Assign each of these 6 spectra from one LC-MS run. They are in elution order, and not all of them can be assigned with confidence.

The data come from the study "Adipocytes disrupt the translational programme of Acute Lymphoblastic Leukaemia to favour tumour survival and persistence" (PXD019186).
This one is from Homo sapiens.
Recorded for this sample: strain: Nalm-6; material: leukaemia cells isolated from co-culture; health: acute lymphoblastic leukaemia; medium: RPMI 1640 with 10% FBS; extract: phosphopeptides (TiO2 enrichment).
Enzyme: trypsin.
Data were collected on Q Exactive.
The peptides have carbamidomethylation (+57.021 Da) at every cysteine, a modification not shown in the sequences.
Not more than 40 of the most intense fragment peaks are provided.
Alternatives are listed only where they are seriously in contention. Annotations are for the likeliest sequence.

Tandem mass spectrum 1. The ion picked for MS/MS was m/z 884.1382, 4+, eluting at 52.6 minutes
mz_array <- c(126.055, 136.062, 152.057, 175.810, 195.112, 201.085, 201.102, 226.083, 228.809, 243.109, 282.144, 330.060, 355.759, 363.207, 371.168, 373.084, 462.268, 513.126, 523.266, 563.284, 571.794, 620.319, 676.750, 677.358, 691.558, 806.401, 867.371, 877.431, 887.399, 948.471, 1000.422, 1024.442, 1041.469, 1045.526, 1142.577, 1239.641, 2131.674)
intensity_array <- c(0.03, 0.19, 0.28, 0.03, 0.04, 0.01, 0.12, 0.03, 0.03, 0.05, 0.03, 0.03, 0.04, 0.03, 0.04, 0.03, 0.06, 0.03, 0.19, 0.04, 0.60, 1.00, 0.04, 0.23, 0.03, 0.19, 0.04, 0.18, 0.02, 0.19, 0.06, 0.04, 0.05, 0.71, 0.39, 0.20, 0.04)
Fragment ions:
462.268: y(4)
677.358: y(6) +SQ
806.401: y(7) +E
877.431: y(8) +A
948.471: y(9) +A
1045.526: y(10) +P
523.266: y(10)++
1142.577: y(11) +P
571.794: y(11)++
1239.641: y(12) +P
620.319: y(12)++
1041.469: b(9)
563.284: y(11)-NH3++
282.144: b(3)-H2O
1024.442: b(9)-NH3
195.112: PP internal
201.085: AE internal
243.109: NQ internal
371.168: NQQ internal
Shortlist:
1. EVAENQQNQSS[Phospho]DPEEEKGSQPPPAAESQSSLR (long shot, 35%)
2. EVAENQQNQSSDPEEEKGS[Phospho]QPPPAAESQSSLR (long shot, 30%)
3. EVAENQQNQS[Phospho]SDPEEEKGSQPPPAAESQSSLR (long shot, 20%)
From protein: Band 4.1-like protein 2 (EPB41L2, O43491)
Neutral mass: 3532.524 Da

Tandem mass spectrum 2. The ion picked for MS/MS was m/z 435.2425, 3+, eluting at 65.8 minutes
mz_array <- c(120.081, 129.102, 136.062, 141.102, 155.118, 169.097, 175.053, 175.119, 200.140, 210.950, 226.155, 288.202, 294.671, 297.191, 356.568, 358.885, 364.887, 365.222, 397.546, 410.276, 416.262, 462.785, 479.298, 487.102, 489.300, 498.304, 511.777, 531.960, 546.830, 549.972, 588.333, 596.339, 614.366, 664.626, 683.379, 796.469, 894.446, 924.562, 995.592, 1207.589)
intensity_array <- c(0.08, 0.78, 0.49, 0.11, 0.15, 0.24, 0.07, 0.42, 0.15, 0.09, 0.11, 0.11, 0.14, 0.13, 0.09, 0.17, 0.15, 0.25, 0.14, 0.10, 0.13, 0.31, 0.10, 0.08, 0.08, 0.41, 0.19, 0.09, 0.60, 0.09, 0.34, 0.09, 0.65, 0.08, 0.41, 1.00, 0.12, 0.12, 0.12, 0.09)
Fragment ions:
175.119: y(1) +R
288.202: y(2) +L
416.262: y(3) +Q
614.366: y(5) +PT
894.446: y(7) +LS[Phospho]
511.777: y(8)++ +K
397.546: y(10)+++ +PA
410.276: b(4)
683.379: y(6)-H3PO4
796.469: y(7)-H3PO4
924.562: y(8)-H3PO4
462.785: y(8)-H3PO4++
995.592: y(9)-H3PO4
498.304: y(9)-H3PO4++
546.830: y(10)-H3PO4++
141.102: PA-CO internal
169.097: PA internal
200.140: AK internal
297.191: PAK internal
Shortlist:
1. IPAKLS[Phospho]PTQLR (near certain, 99%)
Share of listed intensity explained: 60%
From protein: Protein timeless homolog (TIMELESS, Q9UNS1)
Neutral mass: 1302.706 Da

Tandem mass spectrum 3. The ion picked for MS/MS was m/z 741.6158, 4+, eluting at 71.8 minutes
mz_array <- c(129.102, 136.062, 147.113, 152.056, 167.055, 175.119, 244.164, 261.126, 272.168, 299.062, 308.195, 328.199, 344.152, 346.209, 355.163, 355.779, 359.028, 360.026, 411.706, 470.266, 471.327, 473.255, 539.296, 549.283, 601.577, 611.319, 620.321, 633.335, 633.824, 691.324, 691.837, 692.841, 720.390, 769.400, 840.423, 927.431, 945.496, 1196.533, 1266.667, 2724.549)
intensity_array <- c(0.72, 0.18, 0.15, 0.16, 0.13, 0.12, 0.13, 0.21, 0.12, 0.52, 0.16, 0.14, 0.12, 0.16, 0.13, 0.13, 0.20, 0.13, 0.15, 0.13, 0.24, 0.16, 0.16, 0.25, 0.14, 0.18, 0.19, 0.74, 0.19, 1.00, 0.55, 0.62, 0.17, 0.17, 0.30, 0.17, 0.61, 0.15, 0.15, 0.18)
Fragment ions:
147.113: y(1) +K
346.209: y(3) +QA
720.390: y(7)
945.496: y(9) +PQ
473.255: y(9)++
691.324: y(13)++
611.319: b(6)
840.423: b(8) +TQ
129.102: y(1)-H2O
328.199: y(3)-H2O
1196.533: y(11)-NH3
411.706: b(8)-H2O++
355.163: EGPA internal
Shortlist:
1. KQEGPATQVDSAVGTLPATS[Phospho]PQSTSVQAK (likely, 75%)
2. KQEGPATQVDSAVGTLPAT[Phospho]SPQSTSVQAK (long shot, 15%)
From protein: Isoform 6 of Treacle protein (TCOF1, Q13428-6)
Neutral mass: 2962.434 Da

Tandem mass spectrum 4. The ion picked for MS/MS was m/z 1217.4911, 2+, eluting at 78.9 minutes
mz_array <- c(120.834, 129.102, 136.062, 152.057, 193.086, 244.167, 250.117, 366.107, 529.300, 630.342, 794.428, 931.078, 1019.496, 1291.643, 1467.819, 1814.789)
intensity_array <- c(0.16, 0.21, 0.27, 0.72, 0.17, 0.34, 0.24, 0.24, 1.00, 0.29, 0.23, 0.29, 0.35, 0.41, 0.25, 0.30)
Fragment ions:
244.167: y(2) +PK
529.300: y(5) +PTS
630.342: y(6) +T
1019.496: y(9) +PEY
129.102: y(1)-H2O
Shortlist:
1. YTPTSPSYS[Phospho]PSS[Phospho]PEYTPTSPK (long shot, 10%)
2. YTPTS[Phospho]PSYSPSS[Phospho]PEYTPTSPK (long shot, 10%)
3. YTPTS[Phospho]PSYS[Phospho]PSSPEYTPTSPK (long shot, 5%)
4. YT[Phospho]PTSPSYSPSS[Phospho]PEYTPTSPK (long shot, 5%)
Neutral mass: 2432.968 Da

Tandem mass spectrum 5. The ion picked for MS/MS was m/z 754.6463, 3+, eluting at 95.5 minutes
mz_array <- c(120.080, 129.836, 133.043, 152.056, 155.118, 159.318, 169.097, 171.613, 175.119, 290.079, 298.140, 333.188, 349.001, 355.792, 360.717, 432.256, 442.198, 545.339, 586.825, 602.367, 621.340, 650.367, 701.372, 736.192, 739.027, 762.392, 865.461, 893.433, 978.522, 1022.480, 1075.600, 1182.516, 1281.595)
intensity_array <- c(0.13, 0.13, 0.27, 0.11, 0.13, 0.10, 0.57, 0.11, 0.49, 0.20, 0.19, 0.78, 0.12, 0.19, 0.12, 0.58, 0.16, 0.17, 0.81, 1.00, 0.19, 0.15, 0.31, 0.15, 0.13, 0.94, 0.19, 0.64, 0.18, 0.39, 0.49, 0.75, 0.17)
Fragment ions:
175.119: y(1) +R
333.188: y(3) +GT
432.256: y(4) +V
545.339: y(5) +I
602.367: y(6) +G
762.392: y(7) +C
893.433: y(8) +M
1022.480: y(9) +E
1182.516: y(10) +C
298.140: b(3)-H3PO4
442.198: b(5)-H3PO4
169.097: PA internal
290.079: CE internal
133.043: imm. C(cam)
Shortlist:
1. S[Phospho]LDGSGSEPAVCEMCGIVGTR (toss-up, 60%)
2. SLDGSGS[Phospho]EPAVCEMCGIVGTR (long shot, 25%)
3. SLDGS[Phospho]GSEPAVCEMCGIVGTR (long shot, 15%)
From protein: Lethal(3)malignant brain tumor-like protein 2 (L3MBTL2, Q969R5)
Neutral mass: 2260.917 Da

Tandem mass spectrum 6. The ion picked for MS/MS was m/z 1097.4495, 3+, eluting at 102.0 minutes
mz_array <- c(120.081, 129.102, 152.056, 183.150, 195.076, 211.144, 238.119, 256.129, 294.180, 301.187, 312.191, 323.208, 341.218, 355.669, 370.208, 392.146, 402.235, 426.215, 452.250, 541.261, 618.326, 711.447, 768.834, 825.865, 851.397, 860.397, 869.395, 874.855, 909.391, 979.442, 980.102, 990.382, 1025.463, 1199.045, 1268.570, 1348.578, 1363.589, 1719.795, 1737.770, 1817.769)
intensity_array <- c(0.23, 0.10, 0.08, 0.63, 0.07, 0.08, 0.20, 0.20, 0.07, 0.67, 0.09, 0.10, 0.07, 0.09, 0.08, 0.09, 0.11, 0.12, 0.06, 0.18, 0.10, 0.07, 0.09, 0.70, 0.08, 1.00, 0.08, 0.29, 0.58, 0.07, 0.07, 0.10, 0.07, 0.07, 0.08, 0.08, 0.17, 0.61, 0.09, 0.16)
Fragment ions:
301.187: y(3) +PGK
768.834: y(13)++
256.129: b(3) +ASP
129.102: y(1)-H2O
370.208: y(4)-H3PO4
618.326: y(6)-H3PO4
990.382: y(8)-H2O
1025.463: y(9)-H3PO4
1268.570: y(11)-H3PO4
1817.769: y(16)-H3PO4
909.391: y(16)-H3PO4++
238.119: b(3)-H2O
452.250: b(5)-H2O
294.180: PIT-H2O internal
312.191: PIT internal
392.146: DEF internal
541.261: PITND internal
120.081: imm. F
Shortlist:
1. ASPITNDGEDEFVPS[Phospho]DGLDKDEYTFS[Phospho]PGK (very likely, 85%)
Share of listed intensity explained: 40%
From protein: DNA topoisomerase 2-beta (TOP2B, Q02880)
Neutral mass: 3289.327 Da